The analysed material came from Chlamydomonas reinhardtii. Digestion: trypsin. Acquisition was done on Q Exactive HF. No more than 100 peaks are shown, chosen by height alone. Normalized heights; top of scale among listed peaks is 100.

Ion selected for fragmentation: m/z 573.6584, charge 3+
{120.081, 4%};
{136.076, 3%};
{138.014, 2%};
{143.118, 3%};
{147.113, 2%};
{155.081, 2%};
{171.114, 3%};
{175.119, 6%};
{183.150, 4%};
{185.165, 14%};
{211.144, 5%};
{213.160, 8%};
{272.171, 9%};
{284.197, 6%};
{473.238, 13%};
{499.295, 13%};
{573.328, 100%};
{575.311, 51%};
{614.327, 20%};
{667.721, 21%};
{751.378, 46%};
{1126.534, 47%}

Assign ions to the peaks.
175.119 (y1); 272.171 (y2); 499.295 (y4); 614.327 (y5); 751.378 (y6); 213.160 (b2); 284.197 (b3); 185.165 (a2); 143.118 (internal-VA-CO); 171.114 (internal-VA); 183.150 (internal-PL-CO); 211.144 (internal-PL); 473.238 (internal-PLFD); 120.081 (F immonium)

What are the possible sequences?
* LVAVPLFDLHDNLPR - 99%

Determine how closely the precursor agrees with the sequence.
m/z (calc) = 573.6578; error = +1.1 ppm.

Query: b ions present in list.
b2 and b3.